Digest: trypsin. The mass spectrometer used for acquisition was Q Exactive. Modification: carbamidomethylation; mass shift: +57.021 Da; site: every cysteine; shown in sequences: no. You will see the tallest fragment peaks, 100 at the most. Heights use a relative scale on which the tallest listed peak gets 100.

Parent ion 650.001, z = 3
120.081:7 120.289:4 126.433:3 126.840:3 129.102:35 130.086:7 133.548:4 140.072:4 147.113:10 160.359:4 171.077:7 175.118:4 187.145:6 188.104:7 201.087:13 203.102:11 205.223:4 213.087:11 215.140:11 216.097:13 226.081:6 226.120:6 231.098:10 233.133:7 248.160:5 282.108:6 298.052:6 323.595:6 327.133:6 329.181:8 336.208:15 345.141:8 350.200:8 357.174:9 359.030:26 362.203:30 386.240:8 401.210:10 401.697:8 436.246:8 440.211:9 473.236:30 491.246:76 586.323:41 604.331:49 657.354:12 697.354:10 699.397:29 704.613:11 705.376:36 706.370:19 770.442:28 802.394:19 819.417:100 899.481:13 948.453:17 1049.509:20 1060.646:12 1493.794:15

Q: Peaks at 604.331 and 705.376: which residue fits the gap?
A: The two peaks differ by 101.045; this matches threonine (T), residue mass 101.048.

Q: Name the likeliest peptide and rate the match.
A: {"KKEAEIAETENTLENTK": "99%"}

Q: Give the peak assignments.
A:
y1: 147.113
y2: 248.160
y3: 362.203
y4: 491.246
y5: 604.331
y6: 705.376
y7: 819.417
y8: 948.453
y9: 1049.509
b2++: 129.102
b3: 386.240
b5: 586.323
b6: 699.397
b6++: 350.200
b7: 770.442
b8: 899.481
y1-NH3: 130.086
y4-H2O: 473.236
y7-NH3: 802.394
y7-H2O++: 401.210
y7-NH3++: 401.697
internal-TL-CO: 187.145
internal-NT-CO: 188.104
internal-EA: 201.087
internal-ET-CO: 203.102
internal-ET-H2O: 213.087
internal-TL: 215.140
internal-NT: 216.097
internal-ET: 231.098
internal-KEA: 329.181
internal-TEN: 345.141
internal-LEN: 357.174

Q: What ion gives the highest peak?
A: That peak, m/z 819.417, is y7: the last 7 residues (NTLENTK), charge 1+.